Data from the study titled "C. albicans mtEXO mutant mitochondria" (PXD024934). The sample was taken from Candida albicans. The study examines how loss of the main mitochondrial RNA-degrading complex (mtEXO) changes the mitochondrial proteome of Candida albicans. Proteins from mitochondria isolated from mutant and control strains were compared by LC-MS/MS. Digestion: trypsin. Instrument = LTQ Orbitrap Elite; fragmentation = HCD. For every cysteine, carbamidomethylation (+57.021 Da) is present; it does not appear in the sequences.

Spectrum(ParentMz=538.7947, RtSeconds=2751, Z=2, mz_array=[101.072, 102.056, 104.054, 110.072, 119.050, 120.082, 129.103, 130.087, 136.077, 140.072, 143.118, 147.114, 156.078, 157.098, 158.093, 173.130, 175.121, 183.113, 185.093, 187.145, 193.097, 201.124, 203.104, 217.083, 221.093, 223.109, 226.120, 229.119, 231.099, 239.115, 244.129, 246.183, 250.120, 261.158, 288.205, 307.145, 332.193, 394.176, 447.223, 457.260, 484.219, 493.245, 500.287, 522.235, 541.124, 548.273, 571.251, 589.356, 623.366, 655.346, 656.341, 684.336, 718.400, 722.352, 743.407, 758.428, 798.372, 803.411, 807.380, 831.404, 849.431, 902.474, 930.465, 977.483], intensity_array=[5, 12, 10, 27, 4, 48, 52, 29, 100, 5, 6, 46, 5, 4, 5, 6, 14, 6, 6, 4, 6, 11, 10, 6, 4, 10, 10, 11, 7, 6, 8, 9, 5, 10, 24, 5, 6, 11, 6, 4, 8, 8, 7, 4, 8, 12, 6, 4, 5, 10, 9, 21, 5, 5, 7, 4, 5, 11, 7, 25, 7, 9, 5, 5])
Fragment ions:
147.114,y1
246.183,y2
484.219,b4
571.251,b5
684.336,b6
831.404,b7
930.465,b8
129.103,y1-18
130.087,y1-17
902.474,y8-18
656.341,a6
803.411,a7
120.082,Imm-F
Proposed sequence: RPDDSLFVK [0.99]
Mods: none
Theoretical neutral mass: 1075.5662 Da
Precursor mass error: +8.0 ppm
Backbone bonds with an ion: 5 of 8
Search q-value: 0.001
From protein: Delta(7)-sterol 5(6)-desaturase ERG3 (ERG3, Q59VG6)
Protein positions: 341-349
Protein's organism: Candida albicans
Order not fixed by the main ion series: R1-D4